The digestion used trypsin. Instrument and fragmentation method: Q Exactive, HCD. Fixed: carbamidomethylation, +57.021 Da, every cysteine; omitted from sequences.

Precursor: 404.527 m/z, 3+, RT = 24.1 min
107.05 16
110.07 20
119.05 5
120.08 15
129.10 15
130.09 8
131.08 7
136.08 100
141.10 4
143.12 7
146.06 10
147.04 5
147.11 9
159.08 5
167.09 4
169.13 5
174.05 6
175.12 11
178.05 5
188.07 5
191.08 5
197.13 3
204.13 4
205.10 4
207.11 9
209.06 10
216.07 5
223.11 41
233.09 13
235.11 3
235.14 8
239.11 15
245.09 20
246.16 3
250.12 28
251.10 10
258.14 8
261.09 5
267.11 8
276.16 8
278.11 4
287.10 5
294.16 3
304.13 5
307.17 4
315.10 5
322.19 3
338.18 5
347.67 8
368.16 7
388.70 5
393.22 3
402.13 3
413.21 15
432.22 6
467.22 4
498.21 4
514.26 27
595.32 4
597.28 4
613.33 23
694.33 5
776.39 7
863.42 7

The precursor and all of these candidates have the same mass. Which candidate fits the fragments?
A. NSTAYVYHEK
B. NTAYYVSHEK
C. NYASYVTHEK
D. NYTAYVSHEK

C. b and y ions with a match: 5 for A, 4 for B, 12 for C and 5 for D.

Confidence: 0.99
Peak identities:
- 147.11: y1
- 276.16: y2
- 413.21: y3
- 207.11: y3²⁺
- 514.26: y4
- 613.33: y5
- 307.17: y5²⁺
- 776.39: y6
- 388.70: y6²⁺
- 863.42: y7
- 432.22: y7²⁺
- 278.11: b2
- 129.10: y1-H2O
- 130.09: y1-NH3
- 258.14: y2-H2O
- 595.32: y5-H2O
- 261.09: b2-NH3
- 250.12: a2
- 131.08: int(AS-CO)
- 159.08: int(AS)
- 223.11: int(SY-CO)
- 233.09: int(SY-H2O)
- 235.11: int(YA)
- 239.11: int(TH)
- 251.10: int(SY)
- 267.11: int(HE)
- 338.18: int(VTH)
- 368.16: int(THE)
- 467.22: int(VTHE)
- 110.07: imm. H
- 136.08: imm. Y